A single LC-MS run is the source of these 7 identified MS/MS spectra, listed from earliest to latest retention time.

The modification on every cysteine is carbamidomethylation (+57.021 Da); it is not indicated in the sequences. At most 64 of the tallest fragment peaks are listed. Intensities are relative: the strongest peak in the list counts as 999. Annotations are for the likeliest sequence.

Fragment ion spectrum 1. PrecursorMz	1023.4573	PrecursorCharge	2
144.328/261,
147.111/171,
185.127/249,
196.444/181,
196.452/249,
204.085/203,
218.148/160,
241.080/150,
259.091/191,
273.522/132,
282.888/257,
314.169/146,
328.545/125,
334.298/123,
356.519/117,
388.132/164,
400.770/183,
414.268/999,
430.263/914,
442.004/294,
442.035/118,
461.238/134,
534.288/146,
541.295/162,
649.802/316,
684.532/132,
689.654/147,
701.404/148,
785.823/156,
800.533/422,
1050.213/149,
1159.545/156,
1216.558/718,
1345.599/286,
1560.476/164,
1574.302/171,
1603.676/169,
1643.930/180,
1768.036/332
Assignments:
y1 147.111
b2 185.127
b3 314.169
int EEE 388.132
y4 430.263
y5-NH3 541.295
y10 1159.545
y11 1216.558
y12 1345.599
y14 1603.676
Peptide candidates:
1) LAEEEEEGDEEVEQPSVK 0.90
Chemical formula: C84H132N20O39
Mass error: +2.0 ppm
Intensity explained: 33%
Source protein: AT hook containing transcription factor 1 (ahctf1, A0A671UV45)
Taxon: Sparus aurata

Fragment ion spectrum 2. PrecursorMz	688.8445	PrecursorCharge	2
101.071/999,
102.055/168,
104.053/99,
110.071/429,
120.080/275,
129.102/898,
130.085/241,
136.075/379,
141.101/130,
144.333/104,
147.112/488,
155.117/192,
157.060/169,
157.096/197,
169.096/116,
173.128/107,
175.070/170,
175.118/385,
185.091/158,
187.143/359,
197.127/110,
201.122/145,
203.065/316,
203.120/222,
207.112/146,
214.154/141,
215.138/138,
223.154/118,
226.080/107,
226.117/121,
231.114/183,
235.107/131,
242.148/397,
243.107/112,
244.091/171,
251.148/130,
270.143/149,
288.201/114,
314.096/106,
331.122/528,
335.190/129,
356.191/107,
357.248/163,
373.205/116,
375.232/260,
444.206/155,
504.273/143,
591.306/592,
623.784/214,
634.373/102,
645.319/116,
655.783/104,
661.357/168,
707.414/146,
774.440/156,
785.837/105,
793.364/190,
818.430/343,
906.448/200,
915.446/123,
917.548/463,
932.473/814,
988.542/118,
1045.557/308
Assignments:
immonium Q 101.071
immonium E 102.055
a2 175.070
y1 175.118
b2 203.065
y2 288.201
b3-NH3 314.096
b3 331.122
int QLN 356.191
y3 375.232
b4 444.206
y4 504.273
y5 591.306
y7 818.430
y8-NH3 915.446
y8 932.473
y9 1045.557
Peptide candidates:
1) SDQLNQVSESLR isolated at M+1 0.90
Chemical formula: C55H94N18O23
Intensity explained: 38%

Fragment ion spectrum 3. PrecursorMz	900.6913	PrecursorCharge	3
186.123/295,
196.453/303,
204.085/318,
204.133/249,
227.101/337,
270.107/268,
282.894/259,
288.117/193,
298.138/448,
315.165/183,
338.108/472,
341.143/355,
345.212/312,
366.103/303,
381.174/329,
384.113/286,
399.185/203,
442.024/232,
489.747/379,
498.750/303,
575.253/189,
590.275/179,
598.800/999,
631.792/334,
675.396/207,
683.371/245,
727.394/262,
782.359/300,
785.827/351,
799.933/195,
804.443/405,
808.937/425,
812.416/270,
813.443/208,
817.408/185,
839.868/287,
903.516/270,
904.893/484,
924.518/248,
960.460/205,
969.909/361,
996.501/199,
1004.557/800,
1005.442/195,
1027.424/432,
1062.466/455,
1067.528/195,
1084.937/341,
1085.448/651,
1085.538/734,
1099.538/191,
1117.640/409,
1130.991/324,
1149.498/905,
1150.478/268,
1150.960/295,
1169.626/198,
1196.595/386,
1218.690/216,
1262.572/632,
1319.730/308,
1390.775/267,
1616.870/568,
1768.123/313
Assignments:
y2-H2O 186.123
y2 204.133
y3-NH3 315.165
b5-NH3 384.113
y11^2 575.253
y5 590.275
y12^2 631.792
y15^2 782.359
y16^2 839.868
y18^2 969.909
y9 1005.442
y19^2 1027.424
y10 1062.466
y20^2 1084.937
y20^2 13C 1085.448
y11 1149.498
y12 1262.572
Peptide candidates:
1) GGNGDMDDMEDDSVLSGGKDDEEQGK 0.90
Chemical formula: C103H162N30O51S2
Mass error: +2.7 ppm
Intensity explained: 29%
Source protein: SWI/SNF related, matrix associated, actin dependent regulator of chromatin subfamily c member 2 (smarcc1a, A0A671UVZ3)
Taxon: Sparus aurata

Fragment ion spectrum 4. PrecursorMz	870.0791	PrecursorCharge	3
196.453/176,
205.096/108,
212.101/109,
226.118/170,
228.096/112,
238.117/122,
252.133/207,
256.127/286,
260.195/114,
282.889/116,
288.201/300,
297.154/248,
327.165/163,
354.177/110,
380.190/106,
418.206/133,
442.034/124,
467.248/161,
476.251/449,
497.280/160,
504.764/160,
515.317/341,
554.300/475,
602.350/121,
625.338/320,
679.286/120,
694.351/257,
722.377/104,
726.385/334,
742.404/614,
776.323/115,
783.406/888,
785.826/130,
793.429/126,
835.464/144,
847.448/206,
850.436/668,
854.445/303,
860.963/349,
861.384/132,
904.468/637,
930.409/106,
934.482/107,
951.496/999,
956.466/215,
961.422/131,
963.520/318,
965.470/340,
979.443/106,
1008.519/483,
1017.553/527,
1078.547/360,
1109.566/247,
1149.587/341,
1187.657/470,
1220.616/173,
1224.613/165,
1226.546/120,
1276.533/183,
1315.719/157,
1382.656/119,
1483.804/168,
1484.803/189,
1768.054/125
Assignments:
b2 205.096
int GPA 226.118
int TGP-H2O 238.117
int GPP 252.133
int TGP 256.127
int PAGA 297.154
int TGPA 327.165
int QGPP 380.190
y11-H2O^2 467.248
y11^2 476.251
y5 497.280
y12^2 504.764
y6 554.300
y7 625.338
b7 679.286
y8 726.385
y9 783.406
y10 854.445
b10 930.409
y11 951.496
y23-H2O^2 956.466
y23^2 965.470
y12 1008.519
y13 1109.566
b14 1226.546
y16 1382.656
Peptide candidates:
1) GFTGMQGPPGPAGASGETGPAGTAGPAGPR 0.90
Chemical formula: C110H170N34O38S
Mass error: +0.7 ppm
Intensity explained: 46%
Source protein: Collagen, type I, alpha 1a (col1a1a, A0A671YMN4)
Taxon: Sparus aurata

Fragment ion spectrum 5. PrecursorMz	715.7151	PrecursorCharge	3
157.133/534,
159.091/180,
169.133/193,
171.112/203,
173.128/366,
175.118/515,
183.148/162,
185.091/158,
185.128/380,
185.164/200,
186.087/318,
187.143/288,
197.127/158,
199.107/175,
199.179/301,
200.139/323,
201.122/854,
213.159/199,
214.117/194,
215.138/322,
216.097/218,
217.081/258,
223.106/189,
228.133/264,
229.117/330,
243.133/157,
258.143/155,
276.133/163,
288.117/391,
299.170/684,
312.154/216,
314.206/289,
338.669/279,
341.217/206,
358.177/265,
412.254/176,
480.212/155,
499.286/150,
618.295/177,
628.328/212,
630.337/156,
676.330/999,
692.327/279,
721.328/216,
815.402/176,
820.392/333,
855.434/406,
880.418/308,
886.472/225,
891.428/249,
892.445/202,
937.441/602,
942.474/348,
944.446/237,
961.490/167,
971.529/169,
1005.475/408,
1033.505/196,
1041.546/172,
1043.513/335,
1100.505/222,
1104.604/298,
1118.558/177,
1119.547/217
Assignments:
y1 175.118
a2 199.179
b3 341.217
y6^2 358.177
y5 618.295
b8 892.445
y8 942.474
y9 1041.546
b10 1104.604
Peptide candidates:
1) LINEGHIDLVVNLPNNNTR 0.90
Chemical formula: C92H153N29O30
Mass error: -4.8 ppm
Intensity explained: 14%
Source protein: Carbamoyl-phosphate synthase [ammonia], mitochondrial (CPS1, A0A671W8B0)
Taxon: Sparus aurata

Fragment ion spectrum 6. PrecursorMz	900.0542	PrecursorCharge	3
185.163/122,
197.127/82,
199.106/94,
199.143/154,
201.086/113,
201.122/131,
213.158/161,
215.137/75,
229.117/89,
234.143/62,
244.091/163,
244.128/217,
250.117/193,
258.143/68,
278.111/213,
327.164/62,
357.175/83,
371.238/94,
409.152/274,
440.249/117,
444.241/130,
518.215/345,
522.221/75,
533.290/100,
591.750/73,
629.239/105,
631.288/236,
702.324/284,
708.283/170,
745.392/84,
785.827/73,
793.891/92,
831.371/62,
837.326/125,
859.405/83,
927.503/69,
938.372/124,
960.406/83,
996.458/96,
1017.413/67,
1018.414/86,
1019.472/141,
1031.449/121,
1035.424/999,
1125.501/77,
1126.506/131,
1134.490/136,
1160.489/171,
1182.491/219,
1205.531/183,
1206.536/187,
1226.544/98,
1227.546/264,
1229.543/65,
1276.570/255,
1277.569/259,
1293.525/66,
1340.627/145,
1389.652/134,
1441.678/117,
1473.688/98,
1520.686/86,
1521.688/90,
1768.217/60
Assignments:
b2 199.143
y2-H2O 258.143
int LDQ 357.175
b5 444.241
y9^2 518.215
y4 522.221
y10^2 591.750
int PTEGED 629.239
b7 702.324
y6 708.283
b8 831.371
y7 837.326
y8 938.372
b9 960.406
y9-H2O 1017.413
b10 1031.449
y9 1035.424
b11 1160.489
y10 1182.491
y11-NH3 1293.525
Peptide candidates:
1) VVSSAEEEEAELDQFPTEGEDMEK 0.99
Chemical formula: C112H172N26O49S
Mass error: -2.9 ppm
Intensity explained: 38%
Source protein: Pescadillo homolog (PES1, A0A671Y8U4)
Taxon: Sparus aurata

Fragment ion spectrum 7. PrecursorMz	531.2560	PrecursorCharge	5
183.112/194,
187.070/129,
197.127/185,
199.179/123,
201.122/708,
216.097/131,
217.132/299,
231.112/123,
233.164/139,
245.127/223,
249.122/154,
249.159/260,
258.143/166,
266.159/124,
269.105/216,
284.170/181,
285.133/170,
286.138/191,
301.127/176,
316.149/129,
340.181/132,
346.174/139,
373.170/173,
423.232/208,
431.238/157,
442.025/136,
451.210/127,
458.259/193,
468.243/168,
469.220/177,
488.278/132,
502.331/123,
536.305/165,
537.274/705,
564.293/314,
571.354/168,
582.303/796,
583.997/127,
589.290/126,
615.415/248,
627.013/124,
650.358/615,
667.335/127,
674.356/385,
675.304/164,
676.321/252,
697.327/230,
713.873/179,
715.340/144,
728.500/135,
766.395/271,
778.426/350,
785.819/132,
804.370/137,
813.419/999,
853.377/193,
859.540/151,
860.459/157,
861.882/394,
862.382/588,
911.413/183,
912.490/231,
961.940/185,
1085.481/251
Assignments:
b2-H2O 183.112
b2 201.122
y2-H2O 266.159
y2 284.170
int LDG 286.138
b3 316.149
int PFT 346.174
b4 373.170
y3 431.238
b5-H2O 468.243
y5 675.304
y13^2 804.370
y14^2 861.882
y14^2 13C 862.382
y15^2 911.413
y16^2 961.940
y8 1085.481
Peptide candidates:
1) SLDGIPFTVDASNHIHCIEDFHK 0.99
Chemical formula: C117H174N32O37S
Mass error: -0.1 ppm
Intensity explained: 27%
Source protein: LIM domain containing preferred translocation partner in lipoma (LPP, A0A671UR65)
Taxon: Sparus aurata

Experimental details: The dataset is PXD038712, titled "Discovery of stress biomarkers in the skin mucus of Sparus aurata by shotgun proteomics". Organism(s): Sparus aurata. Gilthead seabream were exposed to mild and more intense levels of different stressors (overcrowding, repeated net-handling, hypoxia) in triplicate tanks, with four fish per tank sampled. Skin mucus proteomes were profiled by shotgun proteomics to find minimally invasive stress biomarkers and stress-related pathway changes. Sample conditions: material: skin mucus; treatment: hypoxia. Proteolysis: trypsin. Analysis was carried out on Q Exactive.